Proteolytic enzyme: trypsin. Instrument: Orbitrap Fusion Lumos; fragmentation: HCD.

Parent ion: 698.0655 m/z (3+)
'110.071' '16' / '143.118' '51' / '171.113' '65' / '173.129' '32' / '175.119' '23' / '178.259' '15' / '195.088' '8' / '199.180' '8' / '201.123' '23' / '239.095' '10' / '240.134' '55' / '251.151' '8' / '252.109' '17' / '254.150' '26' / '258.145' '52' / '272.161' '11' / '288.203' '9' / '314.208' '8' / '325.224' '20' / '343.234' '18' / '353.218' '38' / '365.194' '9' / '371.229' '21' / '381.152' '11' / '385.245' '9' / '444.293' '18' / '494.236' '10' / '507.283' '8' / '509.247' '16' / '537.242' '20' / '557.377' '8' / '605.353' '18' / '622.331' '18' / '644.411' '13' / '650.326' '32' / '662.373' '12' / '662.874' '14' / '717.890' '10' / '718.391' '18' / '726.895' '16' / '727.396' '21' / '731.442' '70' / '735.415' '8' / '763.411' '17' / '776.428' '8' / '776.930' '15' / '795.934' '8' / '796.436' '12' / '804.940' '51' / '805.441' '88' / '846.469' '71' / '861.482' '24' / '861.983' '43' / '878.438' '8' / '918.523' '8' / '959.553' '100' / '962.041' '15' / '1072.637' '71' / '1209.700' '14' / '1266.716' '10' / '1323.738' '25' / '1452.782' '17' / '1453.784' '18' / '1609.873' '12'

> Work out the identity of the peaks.
175.119 (y1) | 288.203 (y2) | 444.293 (y4) | 557.377 (y5) | 644.411 (y6) | 731.442 (y7) | 846.469 (y8) | 959.553 (y9) | 1072.637 (y10) | 1209.700 (y11) | 605.353 (y11(2+)) | 1266.716 (y12) | 1323.738 (y13) | 662.373 (y13(2+)) | 1452.782 (y14) | 726.895 (y14(2+)) | 776.428 (y15(2+)) | 804.940 (y16(2+)) | 861.482 (y17(2+)) | 171.113 (b2) | 258.145 (b3) | 371.229 (b4) | 717.890 (y14-18(2+)) | 795.934 (y16-18(2+)) | 240.134 (b3-18) | 353.218 (b4-18) | 143.118 (a2) | 343.234 (a4) | 173.129 (int SL-28) | 195.088 (int GH) | 201.123 (int SL) | 251.151 (int HL) | 252.109 (int GGH) | 254.150 (int ASL-18) | 272.161 (int ASL) | 314.208 (int SLI) | 365.194 (int GGHL) | 381.152 (int EGGH) | 385.245 (int ASLI) | 110.071 (immonium H) | 662.874 (y13(2+) isotope) | 718.391 (y14-18(2+) isotope) | 727.396 (y14(2+) isotope) | 776.930 (y15(2+) isotope) | 796.436 (y16-18(2+) isotope) | 805.441 (y16(2+) isotope) | 861.983 (y17(2+) isotope) | 1453.784 (y14 isotope)

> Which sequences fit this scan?
VASLIGVEGGHLIDSSLGVLR
Confidence: 99%

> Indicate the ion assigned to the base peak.
The ion y9 gives the peak at m/z 959.553; it corresponds to the last 9 residues (IDSSLGVLR), charge 1+.

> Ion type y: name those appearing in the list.
y1, y2, y4, y5, y6, y7, y8, y9, y10, y11, y12, y13, y14, y15, y16 and y17.